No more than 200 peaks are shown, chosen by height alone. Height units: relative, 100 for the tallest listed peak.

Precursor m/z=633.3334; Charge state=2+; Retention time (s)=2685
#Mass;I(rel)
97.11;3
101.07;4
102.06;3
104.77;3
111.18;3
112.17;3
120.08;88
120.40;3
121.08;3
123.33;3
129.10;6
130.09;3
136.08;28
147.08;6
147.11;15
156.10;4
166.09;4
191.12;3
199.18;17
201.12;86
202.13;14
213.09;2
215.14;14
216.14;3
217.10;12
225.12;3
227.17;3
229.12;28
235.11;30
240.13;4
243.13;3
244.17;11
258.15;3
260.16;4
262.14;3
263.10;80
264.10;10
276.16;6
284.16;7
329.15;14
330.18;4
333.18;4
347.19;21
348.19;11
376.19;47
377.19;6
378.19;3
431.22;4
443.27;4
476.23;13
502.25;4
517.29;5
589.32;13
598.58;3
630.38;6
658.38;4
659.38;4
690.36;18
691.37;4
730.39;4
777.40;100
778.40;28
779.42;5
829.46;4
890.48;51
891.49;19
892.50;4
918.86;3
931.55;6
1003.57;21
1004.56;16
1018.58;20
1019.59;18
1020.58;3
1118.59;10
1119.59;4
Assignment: FDLLSTLEAEK - 99%
Chemical formula: C57H92N12O20; Precursor mass error: -2.2 ppm; Bond coverage: 10 of 10; From protein: Rho GTPase-activating protein 5 (ARHGAP5, Q13017); Measured neutral mass: 1264.652 Da
Ions assigned:
- 777.40: y7
- 120.08: imm F
- 201.12: int(LS)
- 263.10: b2
- 890.48: y8
- 376.19: b3
- 235.11: a2
- 229.12: int(DL)
- 778.40: y7 isotope
- 1003.57: y9
- 347.19: y3
- 891.49: y8 isotope
- 690.36: y6
- 199.18: int(LL-CO)
- 1004.56: y9 isotope
- 147.11: y1
- 215.14: int(TL)
- 202.13: int(LS) isotope
- 476.23: y4
- 589.32: y5
- 1118.59: y10
- 264.10: b2 isotope
- 377.19: b3 isotope
- 276.16: y2
- 129.10: y1-H2O
- 691.37: y6 isotope
- 1119.59: y10 isotope
- 243.13: int(LE)
- 102.06: imm E
- 130.09: y1-NH3
- 258.15: y2-H2O
- 225.12: int(LE-H2O)
- 227.17: int(LL)
- 121.08: imm F isotope

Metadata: Organism of origin: Homo sapiens. Recorded for this sample: run type: fraction series; strain: MHCC97H; material: cells; health: hepatocellular carcinoma; method: Q Exactive, data-dependent LC-MS/MS; fraction: fraction 8. Tandem mass spectra were obtained by HCD.